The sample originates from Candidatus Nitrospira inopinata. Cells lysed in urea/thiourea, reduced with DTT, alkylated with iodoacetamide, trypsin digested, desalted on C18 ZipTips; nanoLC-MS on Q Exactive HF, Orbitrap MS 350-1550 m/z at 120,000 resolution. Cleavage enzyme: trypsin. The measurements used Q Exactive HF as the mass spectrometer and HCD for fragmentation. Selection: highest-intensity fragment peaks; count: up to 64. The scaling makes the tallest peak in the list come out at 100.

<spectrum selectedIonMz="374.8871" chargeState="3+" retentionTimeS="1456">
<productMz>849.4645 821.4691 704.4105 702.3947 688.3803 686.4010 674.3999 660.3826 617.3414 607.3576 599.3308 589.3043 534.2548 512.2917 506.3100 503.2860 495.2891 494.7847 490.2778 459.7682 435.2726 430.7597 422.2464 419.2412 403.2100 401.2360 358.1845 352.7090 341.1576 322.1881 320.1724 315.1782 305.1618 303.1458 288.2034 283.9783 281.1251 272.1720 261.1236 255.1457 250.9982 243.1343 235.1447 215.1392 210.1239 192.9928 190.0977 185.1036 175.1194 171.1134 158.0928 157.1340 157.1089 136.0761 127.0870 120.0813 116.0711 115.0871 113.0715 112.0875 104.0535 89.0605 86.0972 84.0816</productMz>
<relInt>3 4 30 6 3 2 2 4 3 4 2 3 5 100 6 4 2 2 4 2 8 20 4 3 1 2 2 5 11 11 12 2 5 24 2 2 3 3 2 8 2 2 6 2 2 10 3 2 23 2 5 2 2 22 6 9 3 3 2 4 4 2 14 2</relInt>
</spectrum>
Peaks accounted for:
y_1 +R 175.12
y_2 +F 322.19
y_3 +L 435.27
y_4 +A 506.31
y_5 +T 607.36
y_6 +P 704.41
y_6(2+) 352.71
y_7(2+) +R 430.76
y_8(2+) +Y 512.29
b_3 +VYR 419.24
b_3(2+) 210.12
b_5 +PT 617.34
b_6 +A 688.38
b_7(2+) +L 401.24
y_1-H2O 157.11
y_1-NH3 158.09
y_2-NH3 305.16
y_6-H2O 686.40
y_7-NH3(2+) 422.25
y_8-H2O(2+) 503.29
b_5-H2O 599.33
a_2 235.14
a_6 660.38
YR internal 320.17
imm. L/I 86.10
imm. R-NH3 112.09
imm. F 120.08
imm. Y 136.08
First choice: VYRPTALFR (high)
PTMs: none
Elemental formula: C53H83N15O12
Monoisotopic mass: 1121.6346 Da
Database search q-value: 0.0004
Observed mass: 1121.639 Da